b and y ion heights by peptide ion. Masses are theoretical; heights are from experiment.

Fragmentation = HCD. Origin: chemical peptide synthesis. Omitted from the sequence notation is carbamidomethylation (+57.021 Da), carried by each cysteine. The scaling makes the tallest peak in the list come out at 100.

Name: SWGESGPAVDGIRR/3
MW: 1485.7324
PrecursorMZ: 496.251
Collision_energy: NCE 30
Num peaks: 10
175.119 7 y1
251.166 2 y4^2
274.119 13 b2
442.259 3 y8^2
470.770 6 y9^2
501.326 6 y4
514.286 20 y10^2
578.807 8 y11^2
607.318 100 y12^2
700.357 2 y13^2

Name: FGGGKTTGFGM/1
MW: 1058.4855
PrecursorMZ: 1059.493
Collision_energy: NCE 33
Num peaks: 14
150.058 6 y1
205.097 25 b2
207.080 10 y2
262.119 18 b3
319.140 50 b4
447.235 92 b5
548.283 100 b6
649.330 44 b7
706.352 44 b8
741.360 20 y7
853.420 32 b9
855.403 9 y9
910.442 12 b10
912.424 9 y10

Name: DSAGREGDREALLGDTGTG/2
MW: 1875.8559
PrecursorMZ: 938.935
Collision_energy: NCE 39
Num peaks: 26
177.087 32 y2
203.066 23 b2
234.108 8 y3
274.103 18 b3
331.125 14 b4
335.156 5 y4
472.713 19 b9^2
487.226 19 b5
507.205 5 y6
537.234 18 b10^2
572.753 15 b11^2
616.269 7 b6
620.289 6 y7
629.295 12 b12^2
673.290 31 b7
685.837 4 b13^2
714.347 64 b14^2
771.861 100 b15^2
788.317 58 b8
802.387 5 y16^2
837.906 4 y17^2
850.895 3 b17^2
881.422 57 y18^2
1089.553 20 y11
1261.602 5 y13
1390.645 3 y14

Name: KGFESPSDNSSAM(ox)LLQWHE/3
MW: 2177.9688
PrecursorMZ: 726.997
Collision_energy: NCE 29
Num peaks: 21
148.060 100 y1
285.119 66 y2
462.235 33 b4
471.199 46 y3
481.714 18 b9^2
486.734 18 y7^2
525.230 23 b10^2
549.267 50 b5
599.257 48 y4
604.265 28 b12^2
677.783 25 b13^2
712.341 65 y5
733.352 13 b7
825.425 57 y6
848.378 37 b8
962.421 30 b9
972.461 31 y7
1043.498 14 y8
1049.453 13 b10
1136.485 16 b11
1207.523 31 b12

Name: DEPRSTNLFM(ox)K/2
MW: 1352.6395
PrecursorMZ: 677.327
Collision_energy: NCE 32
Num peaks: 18
147.113 46 y1
245.077 9 b2
294.148 69 y2
400.680 7 b7^2
441.217 20 y3
457.222 22 b8^2
498.231 5 b4
530.757 7 b9^2
554.301 4 y4
555.292 82 y9^2
619.814 31 y10^2
686.310 6 b6
800.353 61 b7
856.423 7 y7
913.437 100 b8
1060.506 94 b9
1109.577 4 y9
1207.541 13 b10

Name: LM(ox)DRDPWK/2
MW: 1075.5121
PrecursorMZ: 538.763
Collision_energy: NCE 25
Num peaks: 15
147.113 11 y1
261.127 1 b2
333.192 5 y2
351.190 1 y5^2
372.671 1 b6^2
376.154 3 b3
430.245 92 y3
465.711 3 b7^2
482.221 3 y7^2
532.255 1 b4
647.282 100 b5
701.373 4 y5
744.334 3 b6
816.400 3 y6
930.414 17 b7

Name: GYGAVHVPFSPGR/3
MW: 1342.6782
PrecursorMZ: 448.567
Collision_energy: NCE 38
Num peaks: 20
175.119 8 y1
221.092 7 b2
232.140 2 y2
278.114 3 b3
282.150 1 y5^2
329.193 12 y3
330.677 3 y6^2
349.151 1 b4
380.211 1 y7^2
391.203 1 b8^2
416.225 12 y4
448.219 1 b5
448.741 1 y8^2
562.304 1 y11^2
563.294 9 y5
585.278 2 b6
660.346 100 y6
684.346 1 b7
759.415 15 y7
896.474 5 y8

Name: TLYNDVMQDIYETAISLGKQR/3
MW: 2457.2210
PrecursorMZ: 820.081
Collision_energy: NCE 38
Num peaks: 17
175.119 79 y1
215.139 100 b2
216.140 15 y3^2
303.178 17 y2
488.294 52 y4
601.378 32 y5
607.272 13 b5
633.346 9 y11^2
688.410 83 y6
801.494 43 y7
872.531 51 y8
973.579 68 y9
1102.621 65 y10
1265.685 80 y11
1493.796 25 y13
1621.854 12 y14
1752.895 7 y15

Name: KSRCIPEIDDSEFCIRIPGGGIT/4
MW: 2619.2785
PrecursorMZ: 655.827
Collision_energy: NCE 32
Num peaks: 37
120.066 100 y1
233.150 4 y2
323.179 2 b5^2
371.705 3 b6^2
372.235 1 b3
436.226 16 b7^2
492.768 15 b8^2
501.267 6 y6
522.287 1 y10^2
532.266 1 b4
550.282 16 b9^2
607.795 18 b10^2
645.350 13 b5
651.311 14 b11^2
669.652 15 b16^3
707.347 17 b17^3
715.833 21 b12^2
739.698 1 b18^3
758.705 3 b19^3
770.452 2 y8
777.712 10 b20^3
789.367 8 b13^2
796.719 26 b21^3
834.414 1 b22^3
869.382 3 b14^2
871.445 6 b7
883.536 1 y9
925.924 2 b15^2
984.530 2 b8
1003.975 8 b16^2
1043.567 2 y10
1060.517 11 b17^2
1099.556 3 b9
1137.554 1 b19^2
1166.065 1 b20^2
1194.575 41 b21^2
1214.583 2 b10

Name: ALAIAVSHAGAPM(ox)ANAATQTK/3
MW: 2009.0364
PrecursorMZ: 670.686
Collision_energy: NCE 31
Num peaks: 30
147.113 9 y1
185.128 96 b2
248.160 14 y2
256.166 100 b3
369.250 12 b4
376.219 5 y3
440.287 8 b5
476.232 3 y9^2
477.267 17 y4
524.758 86 y10^2
530.301 3 b12^2
548.304 20 y5
560.277 3 y11^2
603.819 3 b13^2
619.341 19 y6
624.306 3 y13^2
692.836 16 y14^2
733.384 22 y7
736.352 20 y15^2
785.886 22 y16^2
804.421 27 y8
821.404 68 y17^2
877.946 28 y18^2
891.505 11 b10
913.465 52 y19^2
951.456 10 y9
962.542 45 b11
1048.509 27 y10
1176.568 14 y12
1247.605 10 y13

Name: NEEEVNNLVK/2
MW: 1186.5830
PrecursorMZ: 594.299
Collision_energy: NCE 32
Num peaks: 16
147.113 24 y1
244.093 61 b2
246.181 18 y2
343.713 1 y6^2
359.265 8 y3
373.135 23 b3
473.308 12 y4
502.178 9 b4
587.351 53 y5
601.246 2 b5
686.420 48 y6
815.462 64 y7
829.332 1 b7
942.416 2 b8
944.505 100 y8
1073.547 5 y9

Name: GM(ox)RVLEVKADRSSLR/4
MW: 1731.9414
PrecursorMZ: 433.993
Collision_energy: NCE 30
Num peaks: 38
175.119 8 y1
181.086 2 b3^2
205.064 1 b2
230.620 3 b4^2
231.637 1 y4^2
287.163 4 b5^2
288.203 1 y2
309.688 18 y5^2
311.514 12 y8^3
334.192 1 b9^3
344.537 81 y9^3
351.684 4 b6^2
361.165 5 b3
367.201 6 y6^2
375.235 2 y3
387.551 2 y10^3
401.218 1 b7^2
402.720 100 y7^2
424.568 1 b11^3
425.246 4 y11^3
453.578 1 b12^3
460.234 11 b4
462.267 3 y4
466.767 90 y8^2
482.589 1 b13^3
500.784 1 b9^2
510.302 4 y13^3
516.301 38 y9^2
520.284 1 b14^3
558.298 1 b10^2
559.314 1 y14^3
573.318 6 b5
580.823 25 y10^2
618.368 1 y5
637.365 6 y11^2
686.899 1 y12^2
702.360 16 b6
801.429 3 b7